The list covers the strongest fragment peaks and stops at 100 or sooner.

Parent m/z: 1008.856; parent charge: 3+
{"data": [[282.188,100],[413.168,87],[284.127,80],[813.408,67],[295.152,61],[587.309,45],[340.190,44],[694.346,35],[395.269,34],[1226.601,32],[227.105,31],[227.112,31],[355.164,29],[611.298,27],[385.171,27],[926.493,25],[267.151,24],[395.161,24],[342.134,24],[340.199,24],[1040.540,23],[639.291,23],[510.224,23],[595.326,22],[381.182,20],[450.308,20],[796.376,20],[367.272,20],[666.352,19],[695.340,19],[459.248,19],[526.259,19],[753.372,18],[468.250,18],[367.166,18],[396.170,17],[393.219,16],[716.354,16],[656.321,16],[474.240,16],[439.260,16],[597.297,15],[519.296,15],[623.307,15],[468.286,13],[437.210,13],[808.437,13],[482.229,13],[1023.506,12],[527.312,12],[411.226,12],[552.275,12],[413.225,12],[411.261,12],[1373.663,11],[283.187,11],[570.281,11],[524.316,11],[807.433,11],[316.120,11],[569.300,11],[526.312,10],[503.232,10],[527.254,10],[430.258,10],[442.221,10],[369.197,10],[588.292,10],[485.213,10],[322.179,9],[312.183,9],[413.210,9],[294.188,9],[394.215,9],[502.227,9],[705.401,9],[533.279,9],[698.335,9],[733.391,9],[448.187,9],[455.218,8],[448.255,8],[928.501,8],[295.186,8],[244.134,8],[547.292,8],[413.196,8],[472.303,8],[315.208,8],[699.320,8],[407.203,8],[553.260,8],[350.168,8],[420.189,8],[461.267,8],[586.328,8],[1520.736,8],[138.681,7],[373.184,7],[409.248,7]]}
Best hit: PADEPLAIMKPEIVFFGENLPEQFHR
Chance of being right: 99%
Calculated monoisotopic mass: 3023.5215 Da
Cleavages seen: 17 of 25
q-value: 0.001
From protein: NAD-dependent protein deacetylase sirtuin-1 (SIRT1, Q96EB6)
Taxon: Homo sapiens
Specificity: one end was not made by the enzyme
Fragment assignments: b(3) = 284.127; y(2)-NH3 = 295.152; y(2) = 312.183; int(EPL-H2O) = 322.179; int(EPL) = 340.190; int(DEP) = 342.134; y(5)-NH3^2 = 350.168; int(PEQ) = 355.164; int(VFF) = 394.215; b(4)-H2O = 395.161; int(PLAI) = 395.269; y(6)^2 = 407.203; int(EPLA) = 411.226; b(4) = 413.168; int(QFH) = 413.196; int(PEIV) = 439.260; y(3)-NH3 = 442.221; int(FGEN) = 448.187; int(DEPL) = 455.218; y(3) = 459.248; int(LPEQ) = 468.250; int(KPEI) = 468.286; a(5) = 482.229; b(5) = 510.224; int(PLAIM) = 526.312; y(4)-H2O = 569.300; y(4)-NH3 = 570.281; int(PEIVF) = 586.328; y(4) = 587.309; b(6) = 623.307; int(PEQFH) = 639.291; a(7) = 666.352; b(7) = 694.346; y(5)-H2O = 698.335; y(5)-NH3 = 699.320; y(5) = 716.354; y(6)-NH3 = 796.376; b(8) = 807.433; y(6) = 813.408; y(7) = 926.493; b(17)^2 = 928.501; y(8)-NH3 = 1023.506; y(8) = 1040.540; y(10) = 1226.601; y(11) = 1373.663; y(12) = 1520.736

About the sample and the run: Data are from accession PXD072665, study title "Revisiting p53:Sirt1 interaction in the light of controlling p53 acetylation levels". Taxonomy: Homo sapiens. Recombinant proteins cross-linked with DSBU (50-fold excess, 4 °C, 60 min) or incubated with NAD+; digested with trypsin/AspN or ArgC; nano-LC C18 120 min gradient; timsTOF Pro DDA-PASEF. Sample conditions: material: recombinant Sirt1; treatment: DSBU cross-linking; extract: AspN and trypsin digest. Proteins were cut into peptides with trypsin.